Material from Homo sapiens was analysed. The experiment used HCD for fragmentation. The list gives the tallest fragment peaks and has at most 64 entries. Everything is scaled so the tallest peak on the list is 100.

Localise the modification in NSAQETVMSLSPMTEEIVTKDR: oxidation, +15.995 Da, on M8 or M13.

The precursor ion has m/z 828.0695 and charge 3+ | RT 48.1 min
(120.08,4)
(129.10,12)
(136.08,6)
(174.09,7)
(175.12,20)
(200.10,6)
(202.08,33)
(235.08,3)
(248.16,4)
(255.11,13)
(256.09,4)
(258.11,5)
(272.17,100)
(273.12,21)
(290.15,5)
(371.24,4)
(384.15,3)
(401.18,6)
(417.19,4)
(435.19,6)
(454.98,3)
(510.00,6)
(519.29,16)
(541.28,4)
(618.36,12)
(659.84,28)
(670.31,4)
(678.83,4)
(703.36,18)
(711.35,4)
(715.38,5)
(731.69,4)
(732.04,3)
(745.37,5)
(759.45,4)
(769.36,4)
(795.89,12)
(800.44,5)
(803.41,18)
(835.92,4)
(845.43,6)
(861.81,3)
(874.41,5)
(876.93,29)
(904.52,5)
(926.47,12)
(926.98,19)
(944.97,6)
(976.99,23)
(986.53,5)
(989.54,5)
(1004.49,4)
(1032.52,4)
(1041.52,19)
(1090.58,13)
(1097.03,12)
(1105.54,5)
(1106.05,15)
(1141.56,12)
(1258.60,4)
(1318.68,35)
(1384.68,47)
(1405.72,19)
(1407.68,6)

Take y11 2+ at 659.84, y11 at 1318.68 and y12 at 1405.72: this evidence fits M8 and not M13. M8 is the site: NSAQETVM[Oxidation]SLSPMTEEIVTKDR.

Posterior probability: 0.99
Marked peaks:
1318.68,y11
202.08,b2
876.93,y15 2+
659.84,y11 2+
976.99,y17 2+
273.12,b3
175.12,y1
1041.52,y18 2+
1405.72,y12
926.98,y16 2+ 13C
703.36,y12 2+
803.41,y14 2+
519.29,y4
1090.58,y9
255.11,b3-H2O
618.36,y5
926.47,y16 2+
1097.03,b20 2+
174.09,a2
200.10,AQ internal
401.18,b4
435.19,TVM[Oxidation]S internal
258.11,QE internal
1105.54,y19 2+
989.54,y8
290.15,y2
1032.52,y18-H2O 2+
256.09,b3-NH3
417.19,SPMT internal
235.08,M[Oxidation]S internal
384.15,b4-NH3